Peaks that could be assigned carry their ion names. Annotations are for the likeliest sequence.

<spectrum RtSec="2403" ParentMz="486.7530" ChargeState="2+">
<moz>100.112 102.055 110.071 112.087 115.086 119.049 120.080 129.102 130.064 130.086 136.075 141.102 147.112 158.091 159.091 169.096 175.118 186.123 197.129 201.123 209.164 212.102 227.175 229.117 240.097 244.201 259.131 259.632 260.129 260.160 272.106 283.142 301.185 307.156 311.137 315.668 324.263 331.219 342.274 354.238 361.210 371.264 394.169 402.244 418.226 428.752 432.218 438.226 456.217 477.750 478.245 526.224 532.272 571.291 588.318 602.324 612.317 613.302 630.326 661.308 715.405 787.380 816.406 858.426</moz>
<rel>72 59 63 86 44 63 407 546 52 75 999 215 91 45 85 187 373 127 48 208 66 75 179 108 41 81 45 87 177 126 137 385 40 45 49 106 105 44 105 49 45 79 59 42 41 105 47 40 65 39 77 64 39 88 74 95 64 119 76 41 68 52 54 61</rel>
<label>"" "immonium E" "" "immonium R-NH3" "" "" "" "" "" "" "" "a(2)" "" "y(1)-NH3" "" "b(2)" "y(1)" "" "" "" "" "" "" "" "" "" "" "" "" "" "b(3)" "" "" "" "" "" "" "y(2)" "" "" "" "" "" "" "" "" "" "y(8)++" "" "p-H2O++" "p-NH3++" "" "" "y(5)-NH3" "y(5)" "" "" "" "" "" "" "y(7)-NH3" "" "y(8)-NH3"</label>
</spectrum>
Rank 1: PACIAGERR
Match confidence: confident
PTMs: none
Elemental formula: C39H69N15O12S
Monoisotopic mass: 971.4971 Da
Precursor mass error: -5.8 ppm
Bond coverage: 6 of 8
Order not fixed by the main ion series: A5-E7

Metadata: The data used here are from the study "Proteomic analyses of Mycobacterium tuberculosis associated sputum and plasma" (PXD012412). Species listed for the study: Mycobacterium tuberculosis and Homo sapiens. The sample: extract: FASP tryptic digest. Digestion was done with trypsin. Instrument used: Q Exactive. Fragmentation used: HCD.